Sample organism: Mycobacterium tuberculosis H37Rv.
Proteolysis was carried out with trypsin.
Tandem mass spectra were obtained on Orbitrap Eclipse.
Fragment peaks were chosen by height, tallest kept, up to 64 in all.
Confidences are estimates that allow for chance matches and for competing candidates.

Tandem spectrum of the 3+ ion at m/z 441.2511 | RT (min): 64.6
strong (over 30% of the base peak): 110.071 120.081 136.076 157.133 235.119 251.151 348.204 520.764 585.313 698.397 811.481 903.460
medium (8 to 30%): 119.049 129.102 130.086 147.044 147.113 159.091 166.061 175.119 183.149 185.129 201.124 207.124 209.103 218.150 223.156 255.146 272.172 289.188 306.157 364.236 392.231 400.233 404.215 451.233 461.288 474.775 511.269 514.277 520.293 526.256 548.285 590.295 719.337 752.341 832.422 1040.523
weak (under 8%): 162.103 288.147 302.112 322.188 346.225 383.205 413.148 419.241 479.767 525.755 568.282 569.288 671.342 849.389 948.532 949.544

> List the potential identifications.
YPLHLIANQPR [firm, 99%]

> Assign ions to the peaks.
110.071 imm. H, 136.076 imm. Y, 175.119 y1, 255.146 y2-17, 272.172 y2, 348.204 int PLH, 364.236 int LHL, 383.205 y3-17, 400.233 y3, 461.288 int PLHL, 474.775 y8^2, 511.269 b4, 514.277 y4, 568.282 y5-17, 585.313 y5, 698.397 y6, 811.481 y7, 948.532 y8
Likely interfering peptide: LAPHALEWDAAK, charge 3, m/z 441.24; its peaks: 147.113 y1, 185.129 b2, 218.150 y2, 289.188 y3, 404.215 y4, 419.241 b4, 590.295 y5, 719.337 y6, 832.422 y7, 903.460 y8, 1040.523 y9